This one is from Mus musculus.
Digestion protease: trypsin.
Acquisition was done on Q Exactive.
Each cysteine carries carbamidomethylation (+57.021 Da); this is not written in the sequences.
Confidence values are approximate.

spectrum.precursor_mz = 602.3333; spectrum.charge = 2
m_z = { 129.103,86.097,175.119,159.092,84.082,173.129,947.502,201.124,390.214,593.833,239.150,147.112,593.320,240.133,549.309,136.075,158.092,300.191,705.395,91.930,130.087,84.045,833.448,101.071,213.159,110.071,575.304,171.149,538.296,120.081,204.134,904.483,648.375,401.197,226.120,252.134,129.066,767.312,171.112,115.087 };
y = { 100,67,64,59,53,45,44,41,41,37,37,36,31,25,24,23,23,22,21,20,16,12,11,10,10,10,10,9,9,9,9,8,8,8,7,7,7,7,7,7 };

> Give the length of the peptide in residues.
Peptide length = 10 residues.

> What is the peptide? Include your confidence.
QKNQGVNFLR (0.99)

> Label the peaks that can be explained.
86.097 -> imm. L/I, 101.071 -> a1, 120.081 -> imm. F, 158.092 -> y1-NH3, 175.119 -> y1, 239.150 -> b2-H2O, 240.133 -> b2-NH3, 538.296 -> y9++, 549.309 -> y4, 593.320 -> prec-H2O++, 648.375 -> y5, 705.395 -> y6, 833.448 -> y7, 947.502 -> y8